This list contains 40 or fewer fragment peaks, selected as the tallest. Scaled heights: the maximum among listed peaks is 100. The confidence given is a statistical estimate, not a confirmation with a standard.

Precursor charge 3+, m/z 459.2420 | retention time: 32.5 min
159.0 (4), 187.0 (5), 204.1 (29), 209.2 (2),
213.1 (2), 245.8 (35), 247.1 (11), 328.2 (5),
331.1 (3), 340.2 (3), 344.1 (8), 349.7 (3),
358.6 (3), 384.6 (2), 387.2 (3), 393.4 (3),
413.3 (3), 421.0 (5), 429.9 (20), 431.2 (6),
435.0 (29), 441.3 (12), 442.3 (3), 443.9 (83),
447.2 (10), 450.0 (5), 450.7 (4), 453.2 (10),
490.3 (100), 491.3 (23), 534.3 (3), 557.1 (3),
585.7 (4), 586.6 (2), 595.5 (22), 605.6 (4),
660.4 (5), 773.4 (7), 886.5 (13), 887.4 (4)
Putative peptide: DASNRATGIPARF
Confidence in the match: very high
PTMs: none
Precursor error: +2.7 ppm
Matched intensity: 69%
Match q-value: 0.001
Neutral mass: 1374.704 Da
Order not shown by the fragments: D1-A2, S3-T7, P10-F13
Ions assigned: 159.0 (a2); 187.0 (b2); 245.8 (y4^2); 349.7 (b7-18^2); 387.2 (b8^2); 435.0 (b9-18^2); 443.9 (b9^2); 453.2 (precursor-18^3); 490.3 (y4); 491.3 (y4 isotope); 595.5 (y11^2); 660.4 (y6); 773.4 (b8); 886.5 (b9); 887.4 (b9 isotope)

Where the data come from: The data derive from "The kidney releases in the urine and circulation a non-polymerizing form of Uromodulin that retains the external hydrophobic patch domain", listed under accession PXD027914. The sample was prepared from Homo sapiens. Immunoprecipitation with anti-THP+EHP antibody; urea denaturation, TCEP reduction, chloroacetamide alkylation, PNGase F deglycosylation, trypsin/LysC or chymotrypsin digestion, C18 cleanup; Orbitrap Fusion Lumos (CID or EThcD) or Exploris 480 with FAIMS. Recorded for this sample: method: Orbitrap Fusion Lumos, chymotrypsin digest, CID. Proteolytic enzyme: chymotrypsin. The fragments were produced by CID. The fragment scans are low resolution (about ±0.5 m/z).